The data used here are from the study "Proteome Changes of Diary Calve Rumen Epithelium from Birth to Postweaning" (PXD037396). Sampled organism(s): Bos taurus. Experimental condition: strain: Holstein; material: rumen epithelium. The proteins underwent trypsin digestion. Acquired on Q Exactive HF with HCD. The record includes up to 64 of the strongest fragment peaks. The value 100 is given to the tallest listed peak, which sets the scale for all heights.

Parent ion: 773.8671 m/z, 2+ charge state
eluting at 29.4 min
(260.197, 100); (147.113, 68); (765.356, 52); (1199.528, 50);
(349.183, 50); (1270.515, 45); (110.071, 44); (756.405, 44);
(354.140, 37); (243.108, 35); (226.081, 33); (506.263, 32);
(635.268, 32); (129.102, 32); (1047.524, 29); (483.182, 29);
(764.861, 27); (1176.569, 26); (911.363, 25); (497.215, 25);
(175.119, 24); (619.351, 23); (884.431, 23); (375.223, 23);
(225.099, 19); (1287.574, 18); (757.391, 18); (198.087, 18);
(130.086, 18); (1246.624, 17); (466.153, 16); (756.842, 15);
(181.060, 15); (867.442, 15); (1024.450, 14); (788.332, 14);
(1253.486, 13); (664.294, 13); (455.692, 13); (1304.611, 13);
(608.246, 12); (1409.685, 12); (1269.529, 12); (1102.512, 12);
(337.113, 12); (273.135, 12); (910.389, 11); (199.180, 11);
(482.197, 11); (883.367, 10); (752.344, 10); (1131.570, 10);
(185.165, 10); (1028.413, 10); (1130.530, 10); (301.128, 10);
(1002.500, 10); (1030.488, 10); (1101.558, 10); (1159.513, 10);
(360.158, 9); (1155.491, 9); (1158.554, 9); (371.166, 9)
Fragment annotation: {"147.113": "y1 +K", "260.197": "y2 +I", "375.223": "y3 +D", "506.263": "y4 +M", "619.351": "y5 +L", "756.405": "y6 +H", "1047.524": "y8 +YQ", "1176.569": "y9 +E", "1304.611": "y10 +Q", "243.108": "b2 +QN", "371.166": "b3 +Q", "129.102": "y1-H2O", "130.086": "y1-NH3", "867.442": "y7-NH3", "1030.488": "y8-NH3", "1158.554": "y9-H2O", "225.099": "b2-H2O", "226.081": "b2-NH3", "354.140": "b3-NH3", "482.197": "b4-H2O", "483.182": "b4-NH3", "910.389": "b7-H2O", "911.363": "b7-NH3", "455.692": "b7-H2O 2+", "1024.450": "b8-NH3", "1155.491": "b9-NH3", "1269.529": "b10-H2O", "1270.515": "b10-NH3", "635.268": "b10-H2O 2+", "764.861": "precursor-H2O 2+", "765.356": "precursor-NH3 2+", "360.158": "int. LMD", "497.215": "int. HLMD", "110.071": "H immonium"}
Sequence: QNQEYQHLMDIK
Confidence: secure, 99%
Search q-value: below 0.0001
Precursor neutral mass: 1545.720 Da
Residues whose order the peaks leave open: Q1-N2, Y5-Q6